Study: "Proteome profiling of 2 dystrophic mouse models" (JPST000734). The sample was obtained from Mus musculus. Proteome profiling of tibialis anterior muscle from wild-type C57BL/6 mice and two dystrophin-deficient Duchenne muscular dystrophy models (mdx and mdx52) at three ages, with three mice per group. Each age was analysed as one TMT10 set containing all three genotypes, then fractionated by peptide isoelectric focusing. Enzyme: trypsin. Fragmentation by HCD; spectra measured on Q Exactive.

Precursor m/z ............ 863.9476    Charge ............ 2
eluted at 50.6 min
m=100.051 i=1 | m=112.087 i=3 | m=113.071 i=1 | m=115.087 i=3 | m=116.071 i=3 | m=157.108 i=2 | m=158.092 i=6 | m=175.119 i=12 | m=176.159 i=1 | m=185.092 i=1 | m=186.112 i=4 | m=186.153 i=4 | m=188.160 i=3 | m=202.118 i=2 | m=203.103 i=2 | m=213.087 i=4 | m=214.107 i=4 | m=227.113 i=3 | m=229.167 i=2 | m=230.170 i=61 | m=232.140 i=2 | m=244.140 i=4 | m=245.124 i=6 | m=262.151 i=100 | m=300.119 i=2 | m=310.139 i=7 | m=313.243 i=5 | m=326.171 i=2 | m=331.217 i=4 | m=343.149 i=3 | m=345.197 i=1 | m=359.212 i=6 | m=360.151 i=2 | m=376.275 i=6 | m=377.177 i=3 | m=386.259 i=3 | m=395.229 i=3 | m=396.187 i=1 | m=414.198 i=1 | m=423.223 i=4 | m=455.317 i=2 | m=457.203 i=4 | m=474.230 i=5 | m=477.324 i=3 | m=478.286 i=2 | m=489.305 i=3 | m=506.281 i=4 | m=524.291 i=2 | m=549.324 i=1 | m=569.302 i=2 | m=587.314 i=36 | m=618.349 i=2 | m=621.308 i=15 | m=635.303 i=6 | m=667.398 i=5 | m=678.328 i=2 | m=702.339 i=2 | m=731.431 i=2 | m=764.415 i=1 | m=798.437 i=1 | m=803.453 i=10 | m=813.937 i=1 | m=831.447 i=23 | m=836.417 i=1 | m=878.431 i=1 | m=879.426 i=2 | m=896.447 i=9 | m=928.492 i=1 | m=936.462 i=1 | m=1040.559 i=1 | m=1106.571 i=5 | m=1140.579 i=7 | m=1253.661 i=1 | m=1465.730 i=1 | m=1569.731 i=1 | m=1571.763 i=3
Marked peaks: 112.087: imm R-NH3; 157.108: y1-H2O; 158.092: y1-NH3; 175.119: y1; 185.092: internal-PD-CO; 213.087: internal-PD; 230.170: cleaved tag; 244.140: y2-H2O; 245.124: y2-NH3; 262.151: y2; 300.119: internal-PDS; 310.139: internal-PPD; 326.171: internal-K[Succinyl]P; 360.151: y3-NH3; 377.177: y3; 423.223: internal-K[Succinyl]PP; 457.203: y4-NH3; 474.230: y4; 569.302: y5-H2O; 587.314: y5; 635.303: internal-PPDIPD; 702.339: y6; 803.453: a4; 831.447: b4; 878.431: y8-H2O; 879.426: y8-NH3; 896.447: y8; 928.492: b5; 1140.579: b7; 1253.661: b8; 1465.730: b10
Likeliest peptide: [TMT6plex]-LEMK[Succinyl]PPDIPDSR (80%); else anything else (20%)
Precursor neutral mass: 1725.881 Da